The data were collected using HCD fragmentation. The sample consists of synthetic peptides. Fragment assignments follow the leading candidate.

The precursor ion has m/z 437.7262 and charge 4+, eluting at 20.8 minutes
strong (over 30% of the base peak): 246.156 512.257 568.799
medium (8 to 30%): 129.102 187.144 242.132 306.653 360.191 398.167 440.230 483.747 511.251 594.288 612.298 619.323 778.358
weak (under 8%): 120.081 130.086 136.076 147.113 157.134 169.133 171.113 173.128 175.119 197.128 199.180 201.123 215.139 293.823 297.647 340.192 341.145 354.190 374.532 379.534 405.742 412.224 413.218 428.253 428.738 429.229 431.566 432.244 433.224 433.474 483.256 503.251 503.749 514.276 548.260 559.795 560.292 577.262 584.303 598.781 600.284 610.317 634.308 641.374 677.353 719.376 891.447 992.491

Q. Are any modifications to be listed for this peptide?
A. No, there is none to report.

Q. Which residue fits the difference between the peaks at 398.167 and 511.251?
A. For a gap of 113.084, the match is leucine or isoleucine (L/I), with residue mass 113.084.

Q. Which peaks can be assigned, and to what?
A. 175.119 y1 +R | 246.156 y2 +A | 440.230 y7 2+ | 293.823 y7 3+ | 483.747 y8 2+ +S | 512.257 y9 2+ +G | 568.799 y10 2+ +L | 379.534 y10 3+ | 619.323 y11 2+ +T | 413.218 y11 3+ | 341.145 b3 +PDQ | 398.167 b4 +G | 511.251 b5 +I | 612.298 b6 +T | 503.251 y9-H2O 2+ | 503.749 y9-NH3 2+ | 559.795 y10-H2O 2+ | 610.317 y11-H2O 2+ | 594.288 b6-H2O | 483.256 a5 | 584.303 a6 | 433.224 parent-H2O 4+ | 433.474 parent-NH3 4+ | 171.113 internal-GI | 187.144 internal-IT-CO | 197.128 internal-IT-H2O | 215.139 internal-IT | 634.308 internal-PQRHD | 560.292 y10-H2O 2+ isotope

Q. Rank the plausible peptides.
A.
* PDQGITLGSPQRHDAR | 99%

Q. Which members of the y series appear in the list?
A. y1, y2, y7, y8, y9, y10 and y11.

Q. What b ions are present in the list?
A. b3, b4, b5 and b6.